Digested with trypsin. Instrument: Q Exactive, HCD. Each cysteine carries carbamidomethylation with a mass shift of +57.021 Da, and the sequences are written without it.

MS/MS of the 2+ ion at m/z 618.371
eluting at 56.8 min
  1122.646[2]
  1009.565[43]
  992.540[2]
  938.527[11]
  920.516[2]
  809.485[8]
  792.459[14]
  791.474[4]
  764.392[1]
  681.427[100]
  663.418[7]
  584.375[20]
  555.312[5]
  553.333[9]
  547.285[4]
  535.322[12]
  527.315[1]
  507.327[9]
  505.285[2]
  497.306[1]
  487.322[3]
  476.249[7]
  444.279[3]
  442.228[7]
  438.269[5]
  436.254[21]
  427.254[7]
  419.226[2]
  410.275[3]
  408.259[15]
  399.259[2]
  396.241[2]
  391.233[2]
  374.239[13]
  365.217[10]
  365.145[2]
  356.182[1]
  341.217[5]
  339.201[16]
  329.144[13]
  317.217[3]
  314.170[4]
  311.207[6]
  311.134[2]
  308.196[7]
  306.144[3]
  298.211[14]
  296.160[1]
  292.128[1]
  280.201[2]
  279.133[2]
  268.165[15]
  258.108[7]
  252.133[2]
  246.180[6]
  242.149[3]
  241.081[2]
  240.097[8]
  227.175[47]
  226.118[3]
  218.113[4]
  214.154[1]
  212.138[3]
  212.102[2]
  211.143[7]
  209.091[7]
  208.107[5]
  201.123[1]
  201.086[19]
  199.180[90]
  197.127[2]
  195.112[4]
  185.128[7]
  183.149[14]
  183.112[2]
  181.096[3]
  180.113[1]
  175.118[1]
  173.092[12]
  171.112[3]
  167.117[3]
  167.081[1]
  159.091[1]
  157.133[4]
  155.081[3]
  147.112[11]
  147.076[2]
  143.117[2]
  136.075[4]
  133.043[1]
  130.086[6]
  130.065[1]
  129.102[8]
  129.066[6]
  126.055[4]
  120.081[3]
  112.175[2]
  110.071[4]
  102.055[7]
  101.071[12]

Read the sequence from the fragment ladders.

In neutral form, the 2+ precursor at m/z 618.371 has a mass of 1234.727 Da.

y series, reading in from the C-terminus, initial value water plus a proton (19.018):
y1 147.112: +128.094 = K
y2 246.180: +99.068 = V
y3 317.217: +71.037 = A
y4 374.239: +57.022 = G
y5 487.322: +113.083 = L/I
y6 584.375: +97.053 = P
y7 681.427: +97.052 = P
y8 809.485: +128.058 = Q
y9 938.527: +129.042 = E
y10 1009.565: +71.038 = A
y11 1122.646: +113.081 = L/I
What is left from the last y ion to MH+: 113.09 = L/I

b ions read from the N-terminal end; the starting point is a proton (1.007):
b2 227.175: +226.168 = a mass that would fit L/I + L/I
b3 298.211: +71.036 = A
b4 427.254: +129.043 = E
b5 555.312: +128.058 = Q

The peptide in the match is IIAEQPPLGAVK, at 1234.729 Da by calculation. Note that the steps do not separate L from I.

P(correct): 99%
Ion assignments: 101.071 immonium Q, 102.055 immonium E, 129.066 GA internal, 129.102 y1-H2O, 130.086 y1-NH3, 143.117 LG-CO internal, 147.112 y1, 157.133 IA-CO internal, 167.117 PP-CO internal, 171.112 LG internal, 173.092 AE-CO internal, 183.149 PL-CO internal, 185.128 IA internal, 195.112 PP internal, 199.180 a2, 201.086 AE internal, 211.143 PL internal, 226.118 QP internal, 227.175 b2, 240.097 EQ-H2O internal, 242.149 LGA internal, 246.180 y2, 258.108 EQ internal, 268.165 PLG internal, 280.201 b3-H2O, 296.160 IAE-H2O internal, 298.211 b3, 308.196 PPL internal, 311.134 AEQ-H2O internal, 314.170 IAE internal, 317.217 y3, 329.144 AEQ internal, 339.201 PLGA internal, 341.217 y7 2+, 365.217 PPLG internal, 374.239 y4, 399.259 a4, 427.254 b4, 436.254 QPPL internal, 438.269 PLGAV internal, 442.228 IAEQ internal, 487.322 y5, 505.285 y10 2+, 527.315 a5, 535.322 PPLGAV internal, 555.312 b5, 584.375 y6, 681.427 y7, 792.459 y8-NH3, 809.485 y8, 920.516 y9-H2O, 938.527 y9, 992.540 y10-NH3, 1009.565 y10, 1122.646 y11